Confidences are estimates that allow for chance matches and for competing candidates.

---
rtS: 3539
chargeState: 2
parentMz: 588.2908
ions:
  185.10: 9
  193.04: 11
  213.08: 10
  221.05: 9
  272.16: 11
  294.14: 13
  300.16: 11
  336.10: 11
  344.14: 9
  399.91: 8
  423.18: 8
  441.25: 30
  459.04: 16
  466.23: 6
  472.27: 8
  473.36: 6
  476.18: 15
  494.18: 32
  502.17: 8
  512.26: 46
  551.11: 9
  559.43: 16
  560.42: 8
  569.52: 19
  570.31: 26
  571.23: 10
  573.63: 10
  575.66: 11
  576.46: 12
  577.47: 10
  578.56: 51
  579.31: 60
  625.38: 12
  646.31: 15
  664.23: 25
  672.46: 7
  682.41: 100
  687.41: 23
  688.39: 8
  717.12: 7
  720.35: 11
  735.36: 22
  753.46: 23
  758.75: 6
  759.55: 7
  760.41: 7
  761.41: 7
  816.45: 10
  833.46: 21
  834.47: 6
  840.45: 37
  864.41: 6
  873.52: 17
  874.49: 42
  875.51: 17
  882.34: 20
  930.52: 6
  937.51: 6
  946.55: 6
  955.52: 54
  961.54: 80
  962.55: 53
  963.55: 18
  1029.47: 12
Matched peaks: 193.04 a2; 221.05 b2; 294.14 y2; 336.10 b3; 423.18 b4; 441.25 y3; 466.23 a5; 476.18 b5-H2O; 494.18 b5; 512.26 y4; 551.11 b6; 579.31 precursor-H2O(2+); 625.38 y5; 646.31 b7-H2O; 664.23 b7; 682.41 y6; 735.36 b8; 753.46 y7; 840.45 y8; 864.41 b9-H2O; 882.34 b9; 937.51 y9-H2O; 955.52 y9; 1029.47 b10
Assignment: GYDSAGIAFFK [99%]
Formula: C56H78N12O16
Calculated monoisotopic mass: 1174.5659 Da
Share of listed intensity explained: 48%
Bond coverage: 9 of 10
Species: Butyrivibrio fibrisolvens
Order not shown by the fragments: G1-Y2

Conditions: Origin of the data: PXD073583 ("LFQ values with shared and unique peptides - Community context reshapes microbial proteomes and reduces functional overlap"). Recorded for this sample: medium: YCFA medium. The peptides result from digestion with trypsin. The peptide ions were fragmented by CID. Fragment masses are of low resolution, good to about 0.5 m/z.